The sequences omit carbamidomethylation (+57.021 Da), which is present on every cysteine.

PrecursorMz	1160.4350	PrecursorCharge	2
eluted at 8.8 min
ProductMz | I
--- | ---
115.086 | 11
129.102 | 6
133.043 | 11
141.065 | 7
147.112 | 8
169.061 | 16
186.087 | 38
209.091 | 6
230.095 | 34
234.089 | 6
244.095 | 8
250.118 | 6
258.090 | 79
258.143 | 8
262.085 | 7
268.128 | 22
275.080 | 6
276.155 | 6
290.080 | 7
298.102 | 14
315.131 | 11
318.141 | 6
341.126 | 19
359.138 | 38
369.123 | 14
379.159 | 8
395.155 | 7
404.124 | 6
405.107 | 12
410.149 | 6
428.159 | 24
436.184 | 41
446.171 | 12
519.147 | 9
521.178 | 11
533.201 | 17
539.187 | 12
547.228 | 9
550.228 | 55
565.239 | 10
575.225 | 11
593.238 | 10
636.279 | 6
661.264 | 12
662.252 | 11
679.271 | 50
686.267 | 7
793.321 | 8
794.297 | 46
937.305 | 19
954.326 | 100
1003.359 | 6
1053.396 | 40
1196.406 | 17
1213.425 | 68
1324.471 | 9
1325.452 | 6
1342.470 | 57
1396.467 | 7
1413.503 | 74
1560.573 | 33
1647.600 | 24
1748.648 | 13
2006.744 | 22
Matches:
#1 ANEPCTSFAECVCDENCEK [very strong, 99%]
Modified residues: only the fixed ones | Mass error: +0.3 ppm | Cleavages seen: 16 of 18
Fragment annotation: 129.10 -> y1-H2O, 133.04 -> immonium C(cam), 147.11 -> y1, 169.06 -> b2-NH3, 186.09 -> b2, 230.10 -> internal PC-CO, 234.09 -> internal CT-CO, 258.09 -> internal PC, 258.14 -> y2-H2O, 262.09 -> internal CT, 275.08 -> internal NC, 276.16 -> y2, 290.08 -> internal EC, 298.10 -> b3-NH3, 315.13 -> b3, 341.13 -> internal PCT-H2O, 359.14 -> internal PCT, 395.16 -> b4-NH3, 404.12 -> internal ENC, 405.11 -> internal CDE, 436.18 -> y3, 446.17 -> internal PCTS, 519.15 -> internal CDEN, 533.20 -> y4-NH3, 550.23 -> y4, 593.24 -> internal PCTSF, 661.26 -> y5-H2O, 679.27 -> y5, 794.30 -> y6, 937.31 -> y7-NH3, 954.33 -> y7, 1053.40 -> y8, 1196.41 -> y9-NH3, 1213.43 -> y9, 1325.45 -> y10-NH3, 1342.47 -> y10, 1396.47 -> y11-NH3, 1413.50 -> y11, 1560.57 -> y12, 1647.60 -> y13, 1748.65 -> y14

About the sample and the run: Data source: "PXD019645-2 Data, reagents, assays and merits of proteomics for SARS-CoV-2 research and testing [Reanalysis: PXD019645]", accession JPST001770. The enzyme used for digestion was trypsin. Recorded on Orbitrap Fusion Lumos.